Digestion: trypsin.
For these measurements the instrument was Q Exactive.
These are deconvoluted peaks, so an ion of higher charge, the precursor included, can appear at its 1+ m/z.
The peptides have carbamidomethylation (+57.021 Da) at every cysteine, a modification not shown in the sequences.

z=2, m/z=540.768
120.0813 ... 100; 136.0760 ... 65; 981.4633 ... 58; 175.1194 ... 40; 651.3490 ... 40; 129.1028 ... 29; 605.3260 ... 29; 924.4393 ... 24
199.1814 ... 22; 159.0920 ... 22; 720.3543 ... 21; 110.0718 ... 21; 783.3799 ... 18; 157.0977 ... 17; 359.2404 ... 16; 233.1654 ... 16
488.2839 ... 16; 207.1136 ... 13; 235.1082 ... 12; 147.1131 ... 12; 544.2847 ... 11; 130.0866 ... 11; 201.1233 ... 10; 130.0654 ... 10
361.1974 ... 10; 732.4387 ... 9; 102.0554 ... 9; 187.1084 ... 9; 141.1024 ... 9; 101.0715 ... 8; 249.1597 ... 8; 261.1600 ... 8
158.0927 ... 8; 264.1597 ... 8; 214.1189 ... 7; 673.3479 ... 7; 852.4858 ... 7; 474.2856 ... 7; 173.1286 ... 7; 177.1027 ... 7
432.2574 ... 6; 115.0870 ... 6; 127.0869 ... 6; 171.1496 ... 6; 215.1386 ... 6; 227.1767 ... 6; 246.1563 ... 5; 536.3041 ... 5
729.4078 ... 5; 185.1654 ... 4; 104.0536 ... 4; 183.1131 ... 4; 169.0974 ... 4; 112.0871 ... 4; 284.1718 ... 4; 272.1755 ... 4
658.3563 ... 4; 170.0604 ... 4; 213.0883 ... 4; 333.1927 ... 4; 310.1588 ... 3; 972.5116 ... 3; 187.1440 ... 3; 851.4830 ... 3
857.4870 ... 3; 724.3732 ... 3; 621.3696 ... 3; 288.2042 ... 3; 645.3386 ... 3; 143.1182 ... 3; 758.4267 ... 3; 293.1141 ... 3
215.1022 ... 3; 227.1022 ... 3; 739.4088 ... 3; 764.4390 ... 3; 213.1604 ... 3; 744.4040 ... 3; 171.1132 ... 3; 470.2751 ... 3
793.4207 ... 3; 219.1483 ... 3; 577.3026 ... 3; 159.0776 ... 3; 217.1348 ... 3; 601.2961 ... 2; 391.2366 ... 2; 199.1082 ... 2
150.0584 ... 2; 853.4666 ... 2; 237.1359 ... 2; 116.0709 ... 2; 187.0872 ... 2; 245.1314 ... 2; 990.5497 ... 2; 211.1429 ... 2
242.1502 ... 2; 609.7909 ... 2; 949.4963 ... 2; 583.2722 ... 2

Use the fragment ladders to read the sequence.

With a charge of 2+, the precursor at m/z 540.768 amounts to 1079.521 Da as a neutral molecule.

y series from the C-terminal end, starting value H2O + H+ (19.018):
y1 175.1194: +156.1016 = R
y2 361.1974: +186.0780 = W
y3 474.2856: +113.0882 = L/I
y4 605.3260: +131.0404 = M
y5 720.3543: +115.0283 = D
y7 924.4393: +204.0850 = maybe F + G; order not shown
y8 981.4633: +57.0240 = G
What remains between the final y ion and the whole peptide (MH+)? 99.07 = V

Reading the b ions from the N-terminus, with a proton (1.007) as the start:
b(n) 157.0977: +156.0904 = maybe R, or G + V; order not shown
b(n) 214.1189: +57.0212 = G

From b 214.1189, y 720.3543 and the neutral mass: 147.06 = F

The peptide assignment is VGGFDMIWR, for which the calculated mass is 1079.522 Da. Note that the steps do not separate L from I.

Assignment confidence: high
Fragment annotation:
mz,ion
104.0536,immonium M
112.0871,immonium R-NH3
120.0813,immonium F
129.1028,a2
157.0977,b2
158.0927,y1-NH3
159.0920,immonium W
175.1194,y1
214.1189,b3
361.1974,y2
474.2856,y3
605.3260,y4
720.3543,y5
924.4393,y7
981.4633,y8